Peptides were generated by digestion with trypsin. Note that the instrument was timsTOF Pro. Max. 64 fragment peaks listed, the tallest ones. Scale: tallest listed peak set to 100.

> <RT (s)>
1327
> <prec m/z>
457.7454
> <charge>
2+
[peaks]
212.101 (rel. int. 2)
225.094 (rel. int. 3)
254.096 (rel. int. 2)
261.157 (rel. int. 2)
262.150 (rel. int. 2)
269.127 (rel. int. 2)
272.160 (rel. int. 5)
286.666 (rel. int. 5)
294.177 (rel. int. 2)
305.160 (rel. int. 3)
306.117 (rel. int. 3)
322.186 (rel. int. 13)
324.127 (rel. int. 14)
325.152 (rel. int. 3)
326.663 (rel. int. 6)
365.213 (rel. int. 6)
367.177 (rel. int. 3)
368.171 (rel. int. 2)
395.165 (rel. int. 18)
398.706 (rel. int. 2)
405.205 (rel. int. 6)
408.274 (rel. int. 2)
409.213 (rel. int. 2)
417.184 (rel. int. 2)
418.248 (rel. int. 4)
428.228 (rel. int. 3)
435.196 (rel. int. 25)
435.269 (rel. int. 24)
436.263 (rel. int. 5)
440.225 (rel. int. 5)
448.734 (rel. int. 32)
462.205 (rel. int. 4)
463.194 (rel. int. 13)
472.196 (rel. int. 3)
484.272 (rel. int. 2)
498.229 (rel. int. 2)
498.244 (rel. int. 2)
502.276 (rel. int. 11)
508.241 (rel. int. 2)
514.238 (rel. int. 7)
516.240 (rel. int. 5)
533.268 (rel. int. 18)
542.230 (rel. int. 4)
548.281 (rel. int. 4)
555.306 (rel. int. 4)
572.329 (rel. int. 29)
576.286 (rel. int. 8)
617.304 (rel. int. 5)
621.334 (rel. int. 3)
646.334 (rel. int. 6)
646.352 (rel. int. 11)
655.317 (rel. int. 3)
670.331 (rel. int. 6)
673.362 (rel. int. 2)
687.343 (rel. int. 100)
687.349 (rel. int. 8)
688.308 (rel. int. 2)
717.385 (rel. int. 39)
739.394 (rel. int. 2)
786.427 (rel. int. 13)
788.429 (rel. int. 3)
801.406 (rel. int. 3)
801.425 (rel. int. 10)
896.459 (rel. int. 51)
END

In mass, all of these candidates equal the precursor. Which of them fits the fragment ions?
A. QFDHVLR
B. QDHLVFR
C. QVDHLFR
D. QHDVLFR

Answer C: QVDHLFR. How many b and y ions does each candidate match? 1 for A, 2 for B, 6 for C and 3 for D.

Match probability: 0.98
Fragment ions: 286.67 = y4²⁺, 305.16 = y2-NH3, 322.19 = y2, 325.15 = b3-H2O, 418.25 = y3-NH3, 435.27 = y3, 448.73 = precursor-H2O²⁺, 462.21 = b4-H2O, 463.19 = b4-NH3, 555.31 = y4-NH3, 572.33 = y4, 576.29 = b5-NH3, 670.33 = y5-NH3, 687.35 = y5, 786.43 = y6